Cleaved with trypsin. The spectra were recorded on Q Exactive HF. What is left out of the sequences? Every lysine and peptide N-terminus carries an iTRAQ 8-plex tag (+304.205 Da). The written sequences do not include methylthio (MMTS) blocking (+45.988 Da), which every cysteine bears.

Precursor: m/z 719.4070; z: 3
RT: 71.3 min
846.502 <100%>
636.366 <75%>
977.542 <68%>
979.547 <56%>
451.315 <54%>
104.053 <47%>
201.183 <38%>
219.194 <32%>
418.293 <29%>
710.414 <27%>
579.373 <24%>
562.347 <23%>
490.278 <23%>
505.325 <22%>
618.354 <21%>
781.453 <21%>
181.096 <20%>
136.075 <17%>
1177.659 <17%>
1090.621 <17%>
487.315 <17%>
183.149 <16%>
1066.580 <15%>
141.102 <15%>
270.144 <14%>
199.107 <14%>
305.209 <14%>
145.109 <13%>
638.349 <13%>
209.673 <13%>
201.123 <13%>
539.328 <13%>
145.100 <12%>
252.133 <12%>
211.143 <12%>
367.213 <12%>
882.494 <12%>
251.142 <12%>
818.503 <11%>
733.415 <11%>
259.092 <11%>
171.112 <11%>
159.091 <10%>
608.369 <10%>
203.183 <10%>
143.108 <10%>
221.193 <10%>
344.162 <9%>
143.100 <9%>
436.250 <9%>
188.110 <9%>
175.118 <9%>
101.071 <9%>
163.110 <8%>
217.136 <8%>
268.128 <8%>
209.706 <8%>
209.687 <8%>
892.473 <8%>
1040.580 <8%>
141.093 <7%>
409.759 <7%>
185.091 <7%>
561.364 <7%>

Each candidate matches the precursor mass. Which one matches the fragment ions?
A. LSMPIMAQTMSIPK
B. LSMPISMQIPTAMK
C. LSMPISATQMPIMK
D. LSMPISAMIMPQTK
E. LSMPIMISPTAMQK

E; LSMPIMISPTAMQK. Series b and y, matched ions: 7 for A, 6 for B, 6 for C, 6 for D and 16 for E.

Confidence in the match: very high, 99%
Matched peaks: 101.07 = imm Q | 104.05 = imm M | 171.11 = internal-PT-28 | 181.10 = internal-PT-18 | 183.15 = internal-PI-28 | 185.09 = internal-SP | 199.11 = internal-PT | 201.12 = internal-IS | 211.14 = internal-PI | 252.13 = internal-PTA-18 | 270.14 = internal-PTA | 305.21 = intact tag | 418.29 = b1 | 451.32 = y1 | 487.32 = b2-18 | 490.28 = y6^2+ | 505.33 = b2 | 561.36 = y2-18 | 562.35 = y2-17 | 579.37 = y2 | 608.37 = a3 | 618.35 = b3-18 | 636.37 = b3 | 710.41 = y3 | 733.42 = b4 | 781.45 = y4 | 818.50 = a5 | 846.50 = b5 | 882.49 = y5 | 977.54 = b6 | 979.55 = y6 | 1066.58 = y7 | 1090.62 = b7 | 1177.66 = b8